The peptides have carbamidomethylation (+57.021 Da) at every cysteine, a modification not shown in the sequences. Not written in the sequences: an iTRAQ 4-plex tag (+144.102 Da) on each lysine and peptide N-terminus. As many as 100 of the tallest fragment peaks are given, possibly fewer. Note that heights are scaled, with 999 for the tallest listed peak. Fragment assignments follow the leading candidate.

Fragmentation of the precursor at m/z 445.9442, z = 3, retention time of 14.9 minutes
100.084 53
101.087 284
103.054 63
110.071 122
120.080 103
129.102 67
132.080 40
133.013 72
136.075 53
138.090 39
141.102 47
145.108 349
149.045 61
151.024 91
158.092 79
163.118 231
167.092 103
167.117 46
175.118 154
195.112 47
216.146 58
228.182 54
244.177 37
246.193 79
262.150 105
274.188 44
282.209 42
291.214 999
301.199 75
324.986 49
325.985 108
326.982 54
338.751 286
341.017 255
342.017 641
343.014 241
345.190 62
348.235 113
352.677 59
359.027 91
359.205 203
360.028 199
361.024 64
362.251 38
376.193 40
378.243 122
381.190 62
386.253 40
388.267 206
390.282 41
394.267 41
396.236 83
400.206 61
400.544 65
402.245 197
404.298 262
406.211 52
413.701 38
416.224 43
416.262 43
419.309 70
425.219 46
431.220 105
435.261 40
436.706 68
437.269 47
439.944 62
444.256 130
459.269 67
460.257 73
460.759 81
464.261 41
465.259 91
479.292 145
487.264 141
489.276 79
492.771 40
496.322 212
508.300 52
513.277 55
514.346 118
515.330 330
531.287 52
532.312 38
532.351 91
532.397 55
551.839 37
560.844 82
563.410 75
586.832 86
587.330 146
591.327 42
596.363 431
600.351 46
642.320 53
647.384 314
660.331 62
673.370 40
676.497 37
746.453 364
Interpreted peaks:
mz,ion
291.214,y1
145.108,tag ion
338.751,y3++
563.410,y2
660.331,b5
439.944,parent-H2O+++
513.277,b4-H2O
642.320,b5-H2O
531.287,b4
274.188,y1-NH3
282.209,y2++
394.267,y4-H2O++
676.497,y3
244.177,b1
Call: VTDAEIKK
Estimated probability: 0.95
Also possible: -
PTMs: only the fixed ones; Calculated mass: 1334.8135 Da; Intensity explained: 19%; Residues whose order the peaks leave open: T2-A4

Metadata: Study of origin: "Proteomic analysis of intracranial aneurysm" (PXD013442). The sample was prepared from Homo sapiens. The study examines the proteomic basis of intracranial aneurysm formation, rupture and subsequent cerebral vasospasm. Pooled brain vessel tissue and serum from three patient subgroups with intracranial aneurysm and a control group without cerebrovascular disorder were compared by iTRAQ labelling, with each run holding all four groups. Recorded for this sample: material: brain vessel tissue; groups in itraq mix: control and three intracranial aneurysm subgroups (pooled). The digesting enzyme was trypsin. The fragmentation method was HCD, and the measurements were made on LTQ Orbitrap.